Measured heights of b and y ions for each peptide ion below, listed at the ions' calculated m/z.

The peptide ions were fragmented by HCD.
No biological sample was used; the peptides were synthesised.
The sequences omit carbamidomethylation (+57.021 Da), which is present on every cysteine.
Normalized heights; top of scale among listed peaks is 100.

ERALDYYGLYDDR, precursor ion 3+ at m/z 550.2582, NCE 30
175.119 17 y1
284.622 5 y4(2+)
290.146 37 y2
341.164 3 y5(2+)
405.173 22 y3
451.206 2 y7(2+)
470.272 1 b4
568.236 87 y4
585.299 52 b5
681.320 20 y5
738.342 100 y6
748.362 83 b6
901.405 10 y7
911.426 12 b7
968.447 54 b8
1081.531 9 b9

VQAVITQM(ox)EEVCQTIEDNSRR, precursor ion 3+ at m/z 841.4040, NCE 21
175.119 2 y1
228.134 47 b2
299.171 35 b3
324.165 2 y5(2+)
398.240 27 b4
511.324 13 b5
612.372 3 b6
639.796 2 y10(2+)
818.373 6 y13(2+)
891.891 13 y14(2+)
955.920 18 y15(2+)
1006.444 60 y16(2+)
1062.986 79 y17(2+)
1112.520 37 y18(2+)
1148.039 100 y19(2+)
1212.068 3 y20(2+)

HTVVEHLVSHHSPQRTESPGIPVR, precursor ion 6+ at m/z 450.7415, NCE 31
175.119 26 y1
186.124 40 y3(2+)
235.122 1 b6(3+)
239.114 11 b2
274.187 24 y2
338.182 4 b3
352.180 14 b6(2+)
371.240 100 y3
408.722 6 b7(2+)
426.223 4 b11(3+)
437.251 4 b4
455.234 7 b12(3+)
458.256 2 b8(2+)
501.772 2 b9(2+)
541.346 1 y5
556.315 5 y10(2+)
566.293 10 b5
570.301 5 b10(2+)
620.344 1 y11(2+)
638.831 2 b11(2+)
659.001 3 b17(3+)
682.347 16 b12(2+)
688.012 8 b18(3+)
703.352 5 b6
720.363 1 b19(3+)
739.370 3 b20(3+)
816.436 1 b7
915.505 2 b8
1002.537 2 b9
1031.514 1 b18(2+)
1139.596 1 b10

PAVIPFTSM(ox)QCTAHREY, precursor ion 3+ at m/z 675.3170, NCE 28
169.097 54 b2
182.081 1 y1
268.166 88 b3
302.646 1 y4(2+)
381.250 15 b4
467.225 9 y3
478.302 1 b5
604.284 8 y4
606.250 1 y9(2+)
649.766 3 y10(2+)
700.290 8 y11(2+)
726.419 1 b7
773.824 6 y12(2+)
776.369 6 y6
822.351 100 y13(2+)
878.893 13 y14(2+)
928.427 5 y15(2+)
936.399 6 y7
963.945 3 y16(2+)
1064.458 4 y8
1088.544 1 b10
1211.493 1 y9
1298.525 2 y10
1399.573 2 y11
1546.641 1 y12
1643.694 2 y13

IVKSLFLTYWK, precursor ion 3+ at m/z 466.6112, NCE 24
147.113 8 y1
213.160 16 b2
299.155 21 y4(2+)
333.192 17 y2
344.723 15 b6(2+)
355.697 18 y5(2+)
401.265 8 b7(2+)
429.231 5 y6(2+)
451.789 4 b8(2+)
496.255 31 y3
529.289 2 y8(2+)
541.371 8 b5
593.337 49 y9(2+)
597.303 100 y4
642.871 39 y10(2+)
688.439 47 b6
710.387 41 y5
801.523 8 b7
857.456 4 y6
1057.572 6 y8

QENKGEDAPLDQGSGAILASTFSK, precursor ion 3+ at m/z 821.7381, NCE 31
147.113 26 y1
234.145 36 y2
258.108 15 b2
381.213 20 y3
482.261 18 y4
485.217 26 b9(2+)
569.293 55 y5
599.273 25 b11(2+)
640.330 73 y6
686.310 12 b6
753.414 100 y7
796.420 36 y16(2+)
866.498 57 y8
872.374 56 b8
937.535 21 y9
994.557 69 y10
1081.589 41 y11
1138.610 87 y12
1197.538 22 b11
1266.669 19 y13
1381.696 16 y14

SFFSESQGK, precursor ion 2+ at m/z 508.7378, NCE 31
147.113 2 y1
204.134 6 y2
235.108 40 b2
332.193 4 y3
382.176 3 b3
391.688 7 y7(2+)
419.225 17 y4
469.208 1 b4
548.267 13 y5
635.299 60 y6
782.368 100 y7
929.436 1 y8

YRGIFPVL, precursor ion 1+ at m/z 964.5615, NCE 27
320.172 72 b2
328.223 90 y3
475.292 54 y4
637.346 86 b5
833.467 100 b7

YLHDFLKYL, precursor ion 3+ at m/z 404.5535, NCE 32
132.102 60 y1
207.610 6 b3(2+)
265.124 11 b4(2+)
295.165 100 y2
414.214 44 b3
423.260 92 y3
459.248 31 b7(2+)
468.253 93 y7(2+)
524.795 17 y8(2+)
529.241 51 b4
536.344 17 y4
676.309 37 b5
683.413 10 y5
789.393 21 b6
798.440 14 y6
935.499 7 y7

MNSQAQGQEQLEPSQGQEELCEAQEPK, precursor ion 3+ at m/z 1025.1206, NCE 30
147.113 11 y1
244.166 70 y2
246.091 12 b2
333.123 5 b3
373.208 11 y3
461.181 5 b4
501.267 6 y4
532.218 16 b5
572.304 27 y5
660.277 15 b6
701.346 16 y6
717.298 5 b7
773.346 3 y13(2+)
845.357 11 b8
861.377 46 y7
865.388 100 y15(2+)
974.461 30 y8
1102.458 11 b10
1103.504 34 y9
1215.542 9 b11
1232.546 29 y10
1344.585 6 b12
1417.626 30 y12
1632.717 5 y14
1729.770 14 y15

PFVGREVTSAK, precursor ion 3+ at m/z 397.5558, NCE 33
147.113 63 y1
218.150 20 y2
245.128 24 b2
305.182 13 y3
343.685 6 b6(2+)
344.197 3 b3
393.219 5 b7(2+)
395.725 2 y7(2+)
406.230 10 y4
424.235 18 y8(2+)
443.743 4 b8(2+)
473.769 73 y9(2+)
505.298 2 y5
547.304 100 y10(2+)
634.341 3 y6
686.362 4 b6
785.430 3 b7
790.442 3 y7
847.463 14 y8
886.478 2 b8
946.532 4 y9
973.510 3 b9

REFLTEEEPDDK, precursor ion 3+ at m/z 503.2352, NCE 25
147.113 7 y1
189.087 1 y3(2+)
237.613 17 y4(2+)
262.140 27 y2
273.655 2 b4(2+)
286.151 2 b2
302.135 1 y5(2+)
324.179 14 b5(2+)
366.656 1 y6(2+)
377.167 6 y3
388.701 1 b6(2+)
431.177 2 y7(2+)
433.219 43 b3
453.222 3 b7(2+)
474.219 100 y4
481.701 8 y8(2+)
517.743 2 b8(2+)
546.303 81 b4
603.262 27 y5
647.351 43 b5
732.305 58 y6
776.394 40 b6
861.347 33 y7
905.436 18 b7
962.395 11 y8
1034.479 4 b8